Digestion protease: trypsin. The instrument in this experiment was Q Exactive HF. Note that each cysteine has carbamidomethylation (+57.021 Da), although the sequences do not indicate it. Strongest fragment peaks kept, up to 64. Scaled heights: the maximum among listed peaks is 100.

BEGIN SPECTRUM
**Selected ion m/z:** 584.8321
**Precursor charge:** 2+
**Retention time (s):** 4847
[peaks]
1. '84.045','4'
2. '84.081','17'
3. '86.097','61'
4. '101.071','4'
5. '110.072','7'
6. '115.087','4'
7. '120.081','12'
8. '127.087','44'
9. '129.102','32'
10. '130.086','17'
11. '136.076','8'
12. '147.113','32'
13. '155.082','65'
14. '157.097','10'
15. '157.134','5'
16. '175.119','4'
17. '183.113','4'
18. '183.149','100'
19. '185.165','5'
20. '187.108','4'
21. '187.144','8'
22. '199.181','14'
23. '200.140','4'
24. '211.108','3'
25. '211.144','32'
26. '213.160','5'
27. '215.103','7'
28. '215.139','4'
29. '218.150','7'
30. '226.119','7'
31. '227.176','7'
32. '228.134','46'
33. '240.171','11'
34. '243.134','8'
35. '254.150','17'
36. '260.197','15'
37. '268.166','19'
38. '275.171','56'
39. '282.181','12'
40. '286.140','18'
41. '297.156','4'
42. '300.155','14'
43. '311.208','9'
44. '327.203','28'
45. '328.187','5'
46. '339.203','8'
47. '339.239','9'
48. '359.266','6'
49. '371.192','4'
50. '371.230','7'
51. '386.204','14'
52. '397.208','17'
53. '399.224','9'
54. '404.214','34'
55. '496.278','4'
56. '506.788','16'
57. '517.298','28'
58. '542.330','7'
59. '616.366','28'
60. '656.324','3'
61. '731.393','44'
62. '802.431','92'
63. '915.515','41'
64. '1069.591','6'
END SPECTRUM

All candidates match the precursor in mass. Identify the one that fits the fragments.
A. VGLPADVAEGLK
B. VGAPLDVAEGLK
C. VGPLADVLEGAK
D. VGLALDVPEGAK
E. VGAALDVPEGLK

C
b and y ions matched to peaks: 9 for A, 9 for B, 13 for C, 7 for D and 6 for E.

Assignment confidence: 99%
Ions assigned: [(147.113, "y(1)"), (218.150, "y(2)"), (275.171, "y(3)"), (404.214, "y(4)"), (517.298, "y(5)"), (616.366, "y(6)"), (731.393, "y(7)"), (802.431, "y(8)"), (915.515, "y(9)"), (506.788, "y(10) 2+"), (1069.591, "y(11)"), (157.097, "b(2)"), (254.150, "b(3)"), (130.086, "y(1)-NH3"), (200.140, "y(2)-H2O"), (386.204, "y(4)-H2O"), (129.102, "a(2)"), (127.087, "GP-CO internal"), (155.082, "GP internal"), (183.149, "PL-CO internal"), (185.165, "VL-CO internal"), (187.108, "DV-CO internal"), (211.144, "PL internal"), (213.160, "VL internal"), (215.103, "DV internal"), (215.139, "LE-CO internal"), (243.134, "LE internal"), (268.166, "GPL internal"), (282.181, "PLA internal"), (286.140, "ADV internal"), (300.155, "LAD internal"), (328.187, "DVL internal"), (339.203, "GPLA internal"), (371.192, "LEGA internal"), (397.208, "PLAD internal"), (399.224, "LADV internal"), (496.278, "PLADV internal"), (84.045, "E-H2O immonium"), (84.081, "K-NH3 immonium"), (86.097, "L/I immonium")]